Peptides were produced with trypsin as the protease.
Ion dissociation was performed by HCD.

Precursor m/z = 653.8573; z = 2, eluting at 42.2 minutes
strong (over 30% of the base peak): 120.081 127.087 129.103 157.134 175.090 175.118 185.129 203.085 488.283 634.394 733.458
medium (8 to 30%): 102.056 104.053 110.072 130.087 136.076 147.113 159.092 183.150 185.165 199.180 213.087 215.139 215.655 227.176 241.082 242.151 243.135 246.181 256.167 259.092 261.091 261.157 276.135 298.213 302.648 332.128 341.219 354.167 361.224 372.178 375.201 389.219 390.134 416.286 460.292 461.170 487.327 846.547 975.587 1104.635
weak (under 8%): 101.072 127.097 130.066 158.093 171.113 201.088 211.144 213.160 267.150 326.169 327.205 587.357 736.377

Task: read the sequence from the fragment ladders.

The 2+ precursor at m/z 653.8573 corresponds to a neutral mass of 1305.700 Da.

y fragments, read from the C-terminus, starting with one water and one proton (19.018):
y1 147.113: +128.095 = K
y2 246.181: +99.068 = V
y4 416.286: +170.105 = a gap that could be A + V, or G + L/I
y5 487.327: +71.041 = A
y6 634.394: +147.067 = F
y7 733.458: +99.064 = V
y8 846.547: +113.089 = L/I
y9 975.587: +129.040 = E
y10 1104.635: +129.048 = E
MH+ exceeds the last y ion by 202.07, corresponding to a gap that could be A + M, or D + S

b series (read from the N-terminus; start 1.007, a proton):
b2 203.085: +202.078 = a gap that could be A + M, or D + S, or T + T
b3 332.128: +129.043 = E
b4 461.170: +129.042 = E

Reading, N- to C-terminus: [gap 202.078]EELVFA[gap 170.105]VK (unresolved stretches are given as masses). Each L may be isoleucine.

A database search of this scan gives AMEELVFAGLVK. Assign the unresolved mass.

202.078 = AM (calculated 202.078)
170.105 = GL (calculated 170.106)
Its calculated mass is 1305.700 Da, and the precursor gives 1305.700.

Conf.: firm, 99%
Labelled peaks: immonium E = 102.056 | immonium M = 104.053 | immonium F = 120.081 | y1-H2O = 129.103 | y1-NH3 = 130.087 | y1 = 147.113 | a2 = 175.090 | b2 = 203.085 | internal-AGL = 242.151 | y2 = 246.181 | internal-FAG = 276.135 | b3 = 332.128 | internal-AGLV = 341.219 | internal-EEL-H2O = 354.167 | internal-EEL = 372.178 | internal-VFAG = 375.201 | internal-FAGL = 389.219 | internal-MEE = 390.134 | y4 = 416.286 | b4 = 461.170 | y5 = 487.327 | y6 = 634.394 | y7 = 733.458 | y8 = 846.547 | y9 = 975.587 | y10 = 1104.635